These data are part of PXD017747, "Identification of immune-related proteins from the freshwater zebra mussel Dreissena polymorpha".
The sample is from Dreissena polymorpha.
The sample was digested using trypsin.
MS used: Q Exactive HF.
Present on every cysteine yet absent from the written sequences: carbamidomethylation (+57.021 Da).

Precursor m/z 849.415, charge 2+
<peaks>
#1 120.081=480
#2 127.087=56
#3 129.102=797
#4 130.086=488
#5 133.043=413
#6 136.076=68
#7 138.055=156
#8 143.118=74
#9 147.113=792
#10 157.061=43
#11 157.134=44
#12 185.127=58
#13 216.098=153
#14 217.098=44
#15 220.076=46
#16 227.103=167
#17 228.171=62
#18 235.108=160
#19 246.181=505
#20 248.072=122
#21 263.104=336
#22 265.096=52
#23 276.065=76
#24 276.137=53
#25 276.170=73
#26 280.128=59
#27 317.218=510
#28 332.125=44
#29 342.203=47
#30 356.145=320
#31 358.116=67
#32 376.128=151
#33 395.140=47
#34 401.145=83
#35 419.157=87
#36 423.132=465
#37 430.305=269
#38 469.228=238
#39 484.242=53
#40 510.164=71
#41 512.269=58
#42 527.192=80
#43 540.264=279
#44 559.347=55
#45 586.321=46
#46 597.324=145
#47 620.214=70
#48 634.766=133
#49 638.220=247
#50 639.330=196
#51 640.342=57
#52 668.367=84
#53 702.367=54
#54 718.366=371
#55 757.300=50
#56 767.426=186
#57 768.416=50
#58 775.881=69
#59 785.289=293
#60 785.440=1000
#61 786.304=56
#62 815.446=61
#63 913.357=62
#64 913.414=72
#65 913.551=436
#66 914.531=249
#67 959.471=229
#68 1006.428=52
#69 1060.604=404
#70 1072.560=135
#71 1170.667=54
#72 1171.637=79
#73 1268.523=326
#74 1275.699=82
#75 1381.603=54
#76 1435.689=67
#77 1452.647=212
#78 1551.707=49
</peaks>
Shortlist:
1. FDCSQFKPEEIAVK (prob. 99%)
Modified residues: only the fixed ones
Calculated monoisotopic mass: 1696.8131 Da
Cleavages seen: 12 of 13
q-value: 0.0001
From protein: SHSP domain-containing protein (DPMN_013538, A0A9D4S2L9)
Location: 87-100
Organism: Dreissena polymorpha
Order taken from the database: P8-E9
Fragment annotation: 120.081: imm(F), 129.102: y(1)-H2O, 130.086: y(1)-NH3, 133.043: imm(C(cam)), 147.113: y(1), 157.134: int(IA-CO), 185.127: int(IA), 216.098: int(SQ), 220.076: int(CS-CO), 227.103: int(PE), 228.171: y(2)-H2O, 235.108: a(2), 246.181: y(2), 248.072: int(CS), 263.104: b(2), 276.065: int(DC), 276.137: int(QF), 276.170: int(FK), 317.218: y(3), 356.145: int(PEE), 358.116: int(CSQ-H2O), 376.128: int(CSQ), 395.140: a(3), 423.132: b(3), 430.305: y(4), 469.228: int(PEEI), 484.242: int(KPEE), 510.164: b(4), 540.264: int(PEEIA), 559.347: y(5), 586.321: y(10)-NH3²⁺, 620.214: b(5)-H2O, 634.766: b(10)²⁺, 638.220: b(5), 639.330: int(PEEIAV), 718.366: y(12)²⁺, 757.300: a(6), 767.426: y(7)-H2O, 768.416: y(7)-NH3, 775.881: y(13)²⁺, 785.289: b(6), 785.440: y(7), 913.551: y(8), 1060.604: y(9), 1170.667: y(10)-H2O, 1171.637: y(10)-NH3, 1268.523: b(10), 1275.699: y(11), 1381.603: b(11), 1452.647: b(12), 1551.707: b(13)